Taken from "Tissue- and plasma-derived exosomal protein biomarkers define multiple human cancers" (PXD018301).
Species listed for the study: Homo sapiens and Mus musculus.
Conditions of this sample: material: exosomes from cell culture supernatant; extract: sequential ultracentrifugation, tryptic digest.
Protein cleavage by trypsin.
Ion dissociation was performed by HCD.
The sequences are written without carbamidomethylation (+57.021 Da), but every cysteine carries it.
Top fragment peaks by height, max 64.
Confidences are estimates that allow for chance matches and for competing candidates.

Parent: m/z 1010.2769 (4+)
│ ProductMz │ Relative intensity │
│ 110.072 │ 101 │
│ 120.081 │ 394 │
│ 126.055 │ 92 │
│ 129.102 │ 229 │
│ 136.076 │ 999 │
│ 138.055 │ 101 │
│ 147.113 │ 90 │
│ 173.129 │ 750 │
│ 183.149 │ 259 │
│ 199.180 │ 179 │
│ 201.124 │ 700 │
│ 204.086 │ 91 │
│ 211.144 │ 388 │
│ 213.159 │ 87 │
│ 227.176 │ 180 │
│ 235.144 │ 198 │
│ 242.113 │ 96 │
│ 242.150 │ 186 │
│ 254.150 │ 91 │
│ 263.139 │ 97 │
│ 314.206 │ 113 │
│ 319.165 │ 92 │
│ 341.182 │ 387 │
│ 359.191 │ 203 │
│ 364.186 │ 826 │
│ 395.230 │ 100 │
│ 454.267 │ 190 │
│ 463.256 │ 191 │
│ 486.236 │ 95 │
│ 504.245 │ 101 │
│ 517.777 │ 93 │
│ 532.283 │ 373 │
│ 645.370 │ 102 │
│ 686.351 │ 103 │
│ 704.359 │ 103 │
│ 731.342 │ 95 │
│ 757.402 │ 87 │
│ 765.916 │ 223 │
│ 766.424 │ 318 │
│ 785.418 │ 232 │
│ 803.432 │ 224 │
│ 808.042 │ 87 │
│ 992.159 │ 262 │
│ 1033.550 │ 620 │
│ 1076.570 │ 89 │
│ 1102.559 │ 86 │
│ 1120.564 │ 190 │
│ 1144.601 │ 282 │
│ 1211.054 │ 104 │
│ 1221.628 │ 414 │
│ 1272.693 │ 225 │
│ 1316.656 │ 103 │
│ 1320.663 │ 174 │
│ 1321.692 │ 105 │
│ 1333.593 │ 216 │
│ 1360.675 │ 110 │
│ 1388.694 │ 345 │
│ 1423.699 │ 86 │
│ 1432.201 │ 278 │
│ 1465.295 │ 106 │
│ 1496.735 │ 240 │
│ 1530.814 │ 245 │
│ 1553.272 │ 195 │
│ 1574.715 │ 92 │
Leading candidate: SIYVSATVILQSGSDMVEAERTGIPIVTSPYQIHFTK
Estimated confidence: highly likely
Theoretical neutral mass: 4037.0820 Da
Precursor error: -0.9 ppm
Explained intensity: 71%
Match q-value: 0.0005
Measured neutral mass: 4037.078 Da
Order taken from the database: S1-I2, S5-Q11, G13-S14, D15-I24, P25-V27, P30-Q32, F35-T36
Peak annotations:
m/z 110.072: H immonium
m/z 120.081: F immonium
m/z 129.102: y1-H2O
m/z 136.076: Y immonium
m/z 147.113: y1
m/z 173.129: a2
m/z 183.149: internal IP-CO
m/z 199.180: internal IL-CO
m/z 201.124: b2
m/z 211.144: internal IP
m/z 213.159: internal VI
m/z 227.176: internal IL
m/z 235.144: internal YV-CO
m/z 242.150: internal LQ
m/z 263.139: internal YV
m/z 314.206: internal TVI
m/z 359.191: internal VSAT
m/z 364.186: b3
m/z 395.230: y3
m/z 463.256: b4
m/z 532.283: y4
m/z 645.370: y5
m/z 704.359: b7-H2O
m/z 757.402: y13-NH3++
m/z 765.916: y13++
m/z 766.424: y13++ isotope
m/z 803.432: b8-H2O
m/z 1033.550: y8
m/z 1102.559: y9-H2O
m/z 1120.564: y9
m/z 1221.628: y10
m/z 1316.656: y23++
m/z 1388.694: y25++
m/z 1423.699: y26-NH3++
m/z 1432.201: y26++
m/z 1530.814: y13